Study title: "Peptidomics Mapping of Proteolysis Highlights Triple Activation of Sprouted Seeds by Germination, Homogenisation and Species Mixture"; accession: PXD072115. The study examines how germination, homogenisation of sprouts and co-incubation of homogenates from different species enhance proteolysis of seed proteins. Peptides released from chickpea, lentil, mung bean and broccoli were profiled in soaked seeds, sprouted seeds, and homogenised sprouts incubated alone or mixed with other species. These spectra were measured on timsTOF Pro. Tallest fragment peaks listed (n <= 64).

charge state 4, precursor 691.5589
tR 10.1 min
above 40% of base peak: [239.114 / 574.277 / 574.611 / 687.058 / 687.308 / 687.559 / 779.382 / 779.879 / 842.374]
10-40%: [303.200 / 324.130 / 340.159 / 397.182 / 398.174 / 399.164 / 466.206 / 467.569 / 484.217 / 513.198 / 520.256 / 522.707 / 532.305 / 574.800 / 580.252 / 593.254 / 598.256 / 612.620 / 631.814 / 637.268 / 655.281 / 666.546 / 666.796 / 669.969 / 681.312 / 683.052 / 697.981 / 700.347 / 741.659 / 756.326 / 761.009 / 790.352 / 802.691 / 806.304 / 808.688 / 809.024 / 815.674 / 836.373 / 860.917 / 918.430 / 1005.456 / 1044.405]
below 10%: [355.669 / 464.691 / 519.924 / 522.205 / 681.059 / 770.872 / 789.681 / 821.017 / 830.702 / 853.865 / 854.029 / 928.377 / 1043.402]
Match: THTGSGGGTGDDYGTHNTRGGGGMTGAVGK, 99%
Calculated mass: 2762.2063 Da; Mass error: +0.1 ppm; Share of listed intensity explained: 76%; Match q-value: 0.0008; Organism: Cicer arietinum; Peptide ends: one end was not made by the enzyme
Identified fragments: b_2 (239.114); y_3 (303.200); b_3 (340.159); b_4 (397.182); b_10-H2O²⁺ (398.174); b_11²⁺ (464.691); b_5-H2O (466.206); b_5 (484.217); b_12-H2O²⁺ (513.198); y_17³⁺ (519.924); b_12²⁺ (522.205); y_6 (532.305); y_18³⁺ (574.277); y_18³⁺ iso1 (574.611); y_13²⁺ (574.800); b_7-H2O (580.252); b_7 (598.256); y_19³⁺ (612.620); y_14²⁺ (631.814); b_8-H2O (637.268); b_8 (655.281); y_21³⁺ (669.969); p-H2O⁴⁺ (687.058); p-NH3⁴⁺ (687.308); p-NH3⁴⁺ iso1 (687.559); y_15²⁺ (700.347); y_24³⁺ (741.659); b_9 (756.326); y_17-NH3²⁺ (770.872); y_17²⁺ (779.382); y_17²⁺ iso1 (779.879); y_26³⁺ (789.681); y_27³⁺ (808.688); y_27³⁺ iso1 (809.024); b_27³⁺ (821.017); y_28³⁺ (842.374); b_28³⁺ (854.029); y_18²⁺ (860.917); y_19²⁺ (918.430); b_11 (928.377); b_12 (1043.402)